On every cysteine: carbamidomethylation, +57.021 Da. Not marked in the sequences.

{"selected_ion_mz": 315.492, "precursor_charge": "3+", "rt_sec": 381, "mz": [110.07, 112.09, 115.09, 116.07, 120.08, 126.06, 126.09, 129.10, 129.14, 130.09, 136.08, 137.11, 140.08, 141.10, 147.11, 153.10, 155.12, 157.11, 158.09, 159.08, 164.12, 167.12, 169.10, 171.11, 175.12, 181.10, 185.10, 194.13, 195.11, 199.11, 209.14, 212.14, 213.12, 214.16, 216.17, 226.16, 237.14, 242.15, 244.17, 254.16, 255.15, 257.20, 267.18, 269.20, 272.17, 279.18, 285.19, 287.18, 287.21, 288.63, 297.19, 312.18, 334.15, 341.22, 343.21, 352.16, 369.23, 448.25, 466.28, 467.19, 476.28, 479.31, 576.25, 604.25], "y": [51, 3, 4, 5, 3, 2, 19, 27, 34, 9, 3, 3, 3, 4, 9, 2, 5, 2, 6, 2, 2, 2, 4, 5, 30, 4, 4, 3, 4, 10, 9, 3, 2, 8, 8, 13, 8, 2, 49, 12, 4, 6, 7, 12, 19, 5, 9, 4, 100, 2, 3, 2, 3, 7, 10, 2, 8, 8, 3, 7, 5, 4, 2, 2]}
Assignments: 147.11 [y1]; 244.17 [y2]; 341.22 [y3]; 171.11 [y3 2+]; 237.14 [b2]; 352.16 [b3]; 467.19 [b4]; 604.25 [b5]; 129.10 [y1-H2O]; 130.09 [y1-NH3]; 226.16 [y2-H2O]; 334.15 [b3-H2O]; 209.14 [a2]; 576.25 [a5]; 110.07 [Imm-H]
Sequence: HVDDHPPK
Probability: 0.99
Could also be: n/a
Chemical formula: C41H61N13O13; Bond coverage: 6 of 7; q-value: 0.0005; Protein: Tight junction protein 1 (Tjp1, P39447); Species: Mus musculus; Order not shown by the fragments: H1-V2

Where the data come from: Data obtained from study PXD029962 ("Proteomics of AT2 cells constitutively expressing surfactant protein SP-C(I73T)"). The analysed material came from Mus musculus. Recorded for this sample: strain: C57BL/6J; material: isolated lung alveolar type 2 cells; genotype: Sftpc I73T knock-in with Emc3 deletion in AT2 cells (I73T/CreERT;Emc3 flox/flox). Peptides were generated by digestion with trypsin. Measured on Q Exactive HF (HCD).